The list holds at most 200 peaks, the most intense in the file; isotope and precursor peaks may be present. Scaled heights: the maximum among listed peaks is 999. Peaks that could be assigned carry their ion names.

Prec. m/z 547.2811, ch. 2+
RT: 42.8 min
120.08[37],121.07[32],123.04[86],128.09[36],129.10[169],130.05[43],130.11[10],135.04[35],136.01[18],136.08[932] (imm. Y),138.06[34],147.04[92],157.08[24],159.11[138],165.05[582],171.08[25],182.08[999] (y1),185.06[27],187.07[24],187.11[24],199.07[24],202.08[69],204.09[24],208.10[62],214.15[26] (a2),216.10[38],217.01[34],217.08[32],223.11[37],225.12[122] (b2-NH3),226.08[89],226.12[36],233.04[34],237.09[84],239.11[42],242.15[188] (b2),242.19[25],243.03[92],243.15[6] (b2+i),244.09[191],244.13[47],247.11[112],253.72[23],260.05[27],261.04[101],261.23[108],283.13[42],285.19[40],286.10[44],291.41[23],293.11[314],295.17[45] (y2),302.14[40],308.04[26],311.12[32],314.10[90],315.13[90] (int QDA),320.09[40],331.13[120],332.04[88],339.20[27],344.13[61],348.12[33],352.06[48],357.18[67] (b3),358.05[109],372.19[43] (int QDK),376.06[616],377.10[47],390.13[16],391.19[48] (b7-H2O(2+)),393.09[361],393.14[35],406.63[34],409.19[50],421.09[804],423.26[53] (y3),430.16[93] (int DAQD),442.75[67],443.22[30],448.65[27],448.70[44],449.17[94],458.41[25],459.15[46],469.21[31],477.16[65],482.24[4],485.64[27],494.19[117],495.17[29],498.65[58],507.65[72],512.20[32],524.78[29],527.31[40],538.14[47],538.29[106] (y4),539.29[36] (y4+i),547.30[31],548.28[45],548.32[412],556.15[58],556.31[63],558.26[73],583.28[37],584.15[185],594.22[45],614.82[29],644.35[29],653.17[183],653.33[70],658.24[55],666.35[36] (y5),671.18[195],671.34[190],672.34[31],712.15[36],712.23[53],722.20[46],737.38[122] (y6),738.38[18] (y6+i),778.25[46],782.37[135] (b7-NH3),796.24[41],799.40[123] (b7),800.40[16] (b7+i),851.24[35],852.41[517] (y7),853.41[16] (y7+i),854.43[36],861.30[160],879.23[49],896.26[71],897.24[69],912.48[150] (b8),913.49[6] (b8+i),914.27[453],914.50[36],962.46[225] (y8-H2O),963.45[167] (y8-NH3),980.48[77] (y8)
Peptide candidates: {"IQDAQDKLY": "99%"}
Formula: C48H76N12O17
Calculated monoisotopic mass: 1092.5451 Da
Source protein: Perilipin-2 (PLIN2, Q99541)
Residues: 274-282
Residues whose order the peaks leave open: none

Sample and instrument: The analysed material came from Homo sapiens. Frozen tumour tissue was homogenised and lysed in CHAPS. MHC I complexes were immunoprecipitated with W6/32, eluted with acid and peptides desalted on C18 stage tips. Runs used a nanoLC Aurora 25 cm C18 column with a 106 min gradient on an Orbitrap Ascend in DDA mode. Digestion protocol: none (no protease). Acquired on Orbitrap Ascend.